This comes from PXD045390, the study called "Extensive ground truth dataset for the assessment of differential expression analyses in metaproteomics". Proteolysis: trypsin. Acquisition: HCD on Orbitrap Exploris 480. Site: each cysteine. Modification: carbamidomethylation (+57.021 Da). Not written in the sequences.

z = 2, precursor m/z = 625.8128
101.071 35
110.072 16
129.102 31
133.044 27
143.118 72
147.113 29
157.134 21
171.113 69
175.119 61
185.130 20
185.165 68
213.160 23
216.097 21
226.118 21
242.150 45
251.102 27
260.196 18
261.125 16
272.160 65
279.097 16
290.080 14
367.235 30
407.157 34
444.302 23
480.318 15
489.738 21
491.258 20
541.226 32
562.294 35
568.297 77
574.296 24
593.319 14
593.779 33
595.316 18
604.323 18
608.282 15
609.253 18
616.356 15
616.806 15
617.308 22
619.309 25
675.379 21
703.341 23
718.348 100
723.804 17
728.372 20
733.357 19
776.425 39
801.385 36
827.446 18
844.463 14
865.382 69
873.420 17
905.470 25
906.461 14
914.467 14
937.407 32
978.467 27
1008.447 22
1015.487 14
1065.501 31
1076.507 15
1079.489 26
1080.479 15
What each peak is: 101.071 imm. Q, 175.119 y1, 251.102 a2, 279.097 b2, 407.157 b3, 444.302 y3, 568.297 y9^2+, 616.356 y5, 616.806 precursor-H2O^2+, 617.308 precursor-H2O^2+ M+1, 728.372 y6-NH3, 827.446 y7-NH3, 844.463 y7, 1076.507 b9
Rank 1: DYQVEGDLRR, 0.80; else IACETLATTNR isolated at M+1, 0.10
More than one peptide fits the precursor and some of the fragments.
Precursor neutral mass: 1249.611 Da
Probably mixed in: TGIIM[+15.9949]GSGGPSTR (2+, m/z 625.31): 272.160 b3, 574.296 y6, 718.348 y8, 733.357 b8, 865.382 y9, 978.467 y10